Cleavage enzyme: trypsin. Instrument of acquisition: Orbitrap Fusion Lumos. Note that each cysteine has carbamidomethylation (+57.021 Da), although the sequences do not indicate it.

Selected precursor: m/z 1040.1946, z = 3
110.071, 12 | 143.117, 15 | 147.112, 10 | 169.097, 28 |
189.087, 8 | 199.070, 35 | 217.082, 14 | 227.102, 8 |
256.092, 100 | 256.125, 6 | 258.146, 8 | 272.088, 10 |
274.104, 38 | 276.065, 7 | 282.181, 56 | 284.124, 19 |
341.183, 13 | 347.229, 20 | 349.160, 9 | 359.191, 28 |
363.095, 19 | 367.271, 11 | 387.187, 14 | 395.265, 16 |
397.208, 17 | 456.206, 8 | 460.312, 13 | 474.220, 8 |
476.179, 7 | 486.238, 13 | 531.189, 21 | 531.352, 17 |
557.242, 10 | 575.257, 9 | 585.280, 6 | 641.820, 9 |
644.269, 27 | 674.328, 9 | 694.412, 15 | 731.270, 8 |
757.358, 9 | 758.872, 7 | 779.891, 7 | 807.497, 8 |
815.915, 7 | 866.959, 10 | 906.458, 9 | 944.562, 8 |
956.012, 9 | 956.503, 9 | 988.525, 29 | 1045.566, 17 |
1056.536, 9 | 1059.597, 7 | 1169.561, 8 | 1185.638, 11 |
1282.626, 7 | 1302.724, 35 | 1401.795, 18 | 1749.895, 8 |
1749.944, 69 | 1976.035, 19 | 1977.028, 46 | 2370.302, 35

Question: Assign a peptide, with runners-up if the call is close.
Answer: DTGISCDPALLPEPNHVMLNHLYALSIK
Estimated confidence: 0.99
Other candidates: nothing close

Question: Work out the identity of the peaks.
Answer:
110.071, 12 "immonium H" | 143.117, 15 "unassigned" | 147.112, 10 "y1" | 169.097, 28 "int. PA" |
189.087, 8 "a2" | 199.070, 35 "b2-H2O" | 217.082, 14 "b2" | 227.102, 8 "int. PE" |
256.092, 100 "b3-H2O" | 256.125, 6 "unassigned" | 258.146, 8 "int. GIS" | 272.088, 10 "unassigned" |
274.104, 38 "b3" | 276.065, 7 "int. CD" | 282.181, 56 "int. PAL" | 284.124, 19 "int. DPA" |
341.183, 13 "unassigned" | 347.229, 20 "y3" | 349.160, 9 "int. PNH" | 359.191, 28 "a4" |
363.095, 19 "int. SCD" | 367.271, 11 "unassigned" | 387.187, 14 "b4" | 395.265, 16 "int. PALL" |
397.208, 17 "int. DPAL" | 456.206, 8 "b5-H2O" | 460.312, 13 "y4" | 474.220, 8 "b5" |
476.179, 7 "int. ISCD" | 486.238, 13 "unassigned" | 531.189, 21 "unassigned" | 531.352, 17 "y5" |
557.242, 10 "unassigned" | 575.257, 9 "int. PEPNH" | 585.280, 6 "unassigned" | 641.820, 9 "unassigned" |
644.269, 27 "unassigned" | 674.328, 9 "int. PEPNHV" | 694.412, 15 "y6" | 731.270, 8 "b7-H2O" |
757.358, 9 "unassigned" | 758.872, 7 "unassigned" | 779.891, 7 "unassigned" | 807.497, 8 "y7" |
815.915, 7 "unassigned" | 866.959, 10 "y15-NH3 2+" | 906.458, 9 "unassigned" | 944.562, 8 "y8" |
956.012, 9 "unassigned" | 956.503, 9 "unassigned" | 988.525, 29 "y17 2+" | 1045.566, 17 "unassigned" |
1056.536, 9 "unassigned" | 1059.597, 7 "unassigned" | 1169.561, 8 "unassigned" | 1185.638, 11 "unassigned" |
1282.626, 7 "unassigned" | 1302.724, 35 "y11" | 1401.795, 18 "y12" | 1749.895, 8 "unassigned" |
1749.944, 69 "y15" | 1976.035, 19 "y17" | 1977.028, 46 "unassigned" | 2370.302, 35 "y21"

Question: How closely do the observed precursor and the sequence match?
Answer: A theoretical m/z of 1040.1949 puts the error at -0.2 ppm.

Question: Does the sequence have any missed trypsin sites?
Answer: Missed cleavages: none.

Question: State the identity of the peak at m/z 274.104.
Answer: At m/z 274.104 the ion is b3, which denotes the first 3 residues (DTG), charge 1+.

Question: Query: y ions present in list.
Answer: y1, y3, y4, y5, y6, y7, y8, y11, y12, y15, y17 and y21.